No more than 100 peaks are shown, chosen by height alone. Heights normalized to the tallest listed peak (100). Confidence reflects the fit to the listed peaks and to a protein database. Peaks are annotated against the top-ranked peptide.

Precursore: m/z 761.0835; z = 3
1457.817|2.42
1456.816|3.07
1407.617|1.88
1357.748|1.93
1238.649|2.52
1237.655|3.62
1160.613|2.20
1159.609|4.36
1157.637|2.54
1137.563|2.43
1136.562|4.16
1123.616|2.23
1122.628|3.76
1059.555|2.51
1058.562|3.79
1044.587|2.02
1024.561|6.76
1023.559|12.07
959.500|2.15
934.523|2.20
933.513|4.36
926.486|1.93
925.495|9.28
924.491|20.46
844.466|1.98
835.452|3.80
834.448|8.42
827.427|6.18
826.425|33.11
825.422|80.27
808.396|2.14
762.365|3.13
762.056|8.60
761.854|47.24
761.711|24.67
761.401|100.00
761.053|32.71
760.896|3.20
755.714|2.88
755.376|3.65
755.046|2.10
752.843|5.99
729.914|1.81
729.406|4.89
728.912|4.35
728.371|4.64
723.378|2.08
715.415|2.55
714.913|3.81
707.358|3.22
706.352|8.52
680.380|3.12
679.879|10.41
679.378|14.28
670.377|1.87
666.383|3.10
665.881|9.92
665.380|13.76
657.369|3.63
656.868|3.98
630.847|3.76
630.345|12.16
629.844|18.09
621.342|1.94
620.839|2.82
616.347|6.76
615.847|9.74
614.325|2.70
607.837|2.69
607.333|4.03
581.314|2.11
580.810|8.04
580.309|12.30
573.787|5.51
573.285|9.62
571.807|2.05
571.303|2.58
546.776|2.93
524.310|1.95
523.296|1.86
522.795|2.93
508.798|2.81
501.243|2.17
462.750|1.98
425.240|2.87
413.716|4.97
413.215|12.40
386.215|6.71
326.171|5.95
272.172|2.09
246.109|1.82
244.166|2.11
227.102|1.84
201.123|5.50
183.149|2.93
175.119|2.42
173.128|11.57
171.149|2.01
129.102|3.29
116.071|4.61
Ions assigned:
173.128: a2
175.119: y1
201.123: b2
272.172: y2
326.171: PLD internal
386.215: y3
413.215: y7(2+)
413.716: y7(2+)+i
425.240: PLDV internal
462.750: y8(2+)
501.243: y4
522.795: b9(2+)
523.296: b9(2+)+i
524.310: PLDVV internal
571.303: b10-18(2+)
571.807: b10-18(2+)+i
580.309: b10(2+)
580.810: b10(2+)+i
581.314: b10(2+)+2i
614.325: y5
620.839: b11-18(2+)
621.342: b11-18(2+)+i
629.844: b11(2+)
630.345: b11(2+)+i
630.847: b11(2+)+2i
670.377: b12-18(2+)
679.378: b12(2+)
679.879: b12(2+)+i
680.380: b12(2+)+2i
706.352: b6
707.358: b6+i
728.371: y6
728.912: b13(2+)
808.396: y7-17
825.422: y7
826.425: y7+i
827.427: y7+2i
834.448: b7
835.452: b7+i
924.491: y8
925.495: y8+i
1023.559: y9
1024.561: y9+i
1044.587: b9
1122.628: y10
1159.609: b10
1160.613: b10+i
1237.655: y11
1238.649: y11+i
1357.748: b12
1456.816: b13
1457.817: b13+i
Likeliest peptide: TVYRADKPLDVVVPNLDNPR
Match probability: 99%
Formula: C101H165N29O31
Monoisotopic mass: 2280.2226 Da
Precursor error: +2.6 ppm
Share of listed intensity explained: 51%
Bond coverage: 14 of 19
Source protein: Hyalurononglucosaminidase (Amuc_0052, B2ULA9)
Position in protein: 865-884

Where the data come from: The sample comes from Akkermansia muciniphila ATCC BAA-835. Recorded for this sample: strain: MucT (ATCC BAA-835); material: cells; medium: basal medium; treatment: vehicle control; time: 12 h. Proteolytic enzyme: trypsin. Data were collected with HCD fragmentation on Orbitrap Exploris 480.